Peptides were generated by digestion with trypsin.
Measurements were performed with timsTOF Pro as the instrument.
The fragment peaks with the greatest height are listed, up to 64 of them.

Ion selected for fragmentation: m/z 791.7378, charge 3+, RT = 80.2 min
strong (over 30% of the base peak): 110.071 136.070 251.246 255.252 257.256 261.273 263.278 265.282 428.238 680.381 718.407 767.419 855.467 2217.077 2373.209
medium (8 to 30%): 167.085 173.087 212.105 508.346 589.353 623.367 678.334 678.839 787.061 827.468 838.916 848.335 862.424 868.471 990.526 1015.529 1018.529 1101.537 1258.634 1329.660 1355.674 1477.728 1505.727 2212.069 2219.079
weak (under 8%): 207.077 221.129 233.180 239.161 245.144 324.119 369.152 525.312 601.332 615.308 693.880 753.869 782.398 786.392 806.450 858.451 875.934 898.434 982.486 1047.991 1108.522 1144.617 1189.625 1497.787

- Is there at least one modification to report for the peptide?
  Yes. On the peptide: a TMTpro tag on the N-terminus and a TMTpro tag on K16.

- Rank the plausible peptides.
  [+304.2071]-VGQEHYPNEFTSGDGK[+304.2071], probability 99%

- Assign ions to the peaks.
  b4 718.407; H immonium 110.071; b5 855.467; y5 767.419; b5 2+ 428.238; y4 680.381; y6 868.471; b10 1505.727; y7 1015.529; y10 1355.674; b6 1018.529; a5 827.468; y2 508.346; a6 990.526; a10 1477.728; y3 623.367; b3 589.353; y10 2+ 678.334; y9 1258.634; b8 2+ 615.308; b13 2+ 875.934